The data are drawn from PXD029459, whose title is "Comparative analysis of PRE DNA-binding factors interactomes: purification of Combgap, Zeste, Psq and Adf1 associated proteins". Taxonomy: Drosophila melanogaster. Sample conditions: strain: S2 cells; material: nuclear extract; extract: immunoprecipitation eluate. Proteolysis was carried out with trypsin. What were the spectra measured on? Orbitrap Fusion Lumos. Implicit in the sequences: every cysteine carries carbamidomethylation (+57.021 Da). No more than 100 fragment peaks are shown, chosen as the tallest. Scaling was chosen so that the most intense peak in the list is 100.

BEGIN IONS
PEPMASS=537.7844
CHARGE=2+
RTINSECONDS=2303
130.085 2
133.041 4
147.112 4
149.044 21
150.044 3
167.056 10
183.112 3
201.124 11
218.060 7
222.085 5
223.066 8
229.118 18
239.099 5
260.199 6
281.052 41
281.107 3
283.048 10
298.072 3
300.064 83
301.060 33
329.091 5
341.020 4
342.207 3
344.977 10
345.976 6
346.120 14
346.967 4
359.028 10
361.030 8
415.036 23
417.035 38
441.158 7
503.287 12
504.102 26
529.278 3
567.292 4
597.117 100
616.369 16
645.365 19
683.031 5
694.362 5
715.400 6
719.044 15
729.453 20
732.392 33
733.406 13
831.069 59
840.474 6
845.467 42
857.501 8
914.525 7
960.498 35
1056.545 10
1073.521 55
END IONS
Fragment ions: y1 +K at 147.112; y2 +L at 260.199; y4 +DQ at 503.287; y5 +L at 616.369; y6 +L at 729.453; y7 +Q at 857.501; y8 +G at 914.525; b2 +CG at 218.060; b3 +Q at 346.120; y1-NH3 at 130.085; y7-NH3 at 840.474; b3-NH3 at 329.091; a1 at 133.041; parent-NH3++ at 529.278
Proposed peptide: CGQLLDQLK
Reliability: fairly confident
Modifications: only the fixed ones; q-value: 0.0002; Protein match: 26S proteasome non-ATPase regulatory subunit 8 (Rpn12, Q9V436); Residues: 25-33; Species: Drosophila melanogaster